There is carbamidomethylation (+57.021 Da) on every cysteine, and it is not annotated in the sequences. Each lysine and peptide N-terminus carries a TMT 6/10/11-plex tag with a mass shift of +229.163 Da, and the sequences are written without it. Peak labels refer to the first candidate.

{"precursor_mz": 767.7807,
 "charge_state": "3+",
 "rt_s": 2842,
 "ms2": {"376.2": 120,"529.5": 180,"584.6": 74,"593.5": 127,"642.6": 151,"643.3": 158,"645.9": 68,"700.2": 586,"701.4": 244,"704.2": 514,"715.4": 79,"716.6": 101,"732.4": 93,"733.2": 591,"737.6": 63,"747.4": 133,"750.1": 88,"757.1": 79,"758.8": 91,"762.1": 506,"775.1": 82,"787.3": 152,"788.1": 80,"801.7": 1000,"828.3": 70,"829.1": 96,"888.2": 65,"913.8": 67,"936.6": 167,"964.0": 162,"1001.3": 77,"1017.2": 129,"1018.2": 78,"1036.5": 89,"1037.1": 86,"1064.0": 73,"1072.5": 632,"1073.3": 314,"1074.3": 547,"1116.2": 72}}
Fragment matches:
376.2,y1 +K
700.2,y4 +PQV
529.5,y5 2+ +K
593.5,y6 2+ +Q
643.3,y7 2+ +V
828.3,y10 2+ +ELE
936.6,y12 2+ +SE
1001.3,y13 2+ +E
645.9,b4
775.1,b5 +E
888.2,b6 +L
1017.2,b7 +E
1116.2,b8 +V
801.7,b10 2+ +QK
913.8,b12 2+ +PQ
964.0,b13 2+ +V
757.1,b5-H2O
1018.2,b7 isotope
Best candidate: AESEELEVQKPQVK
Match confidence: firm, 99%
Molecular formula: C93[13C]12H176N21[15N]3O32
Theoretical neutral mass: 2300.3196 Da
Mass error: +0.3 ppm
Share of listed intensity explained: 41%
Backbone bonds with an ion: 11 of 13
Protein match: SRC kinase signaling inhibitor 1 (Srcin1, Q9QWI6)
Residues: 1108-1121
Taxon: Mus musculus
Measured neutral mass: 2300.320 Da
Stretches of unproven order: S3-E4, P11-Q12

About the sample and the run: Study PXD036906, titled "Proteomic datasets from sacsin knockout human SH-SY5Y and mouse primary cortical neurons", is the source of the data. The sample is from Mus musculus. Enzymatic digestion was performed using trypsin. Dissociation method: CID. Low-resolution MS/MS; allow 0.5 m/z on fragment masses.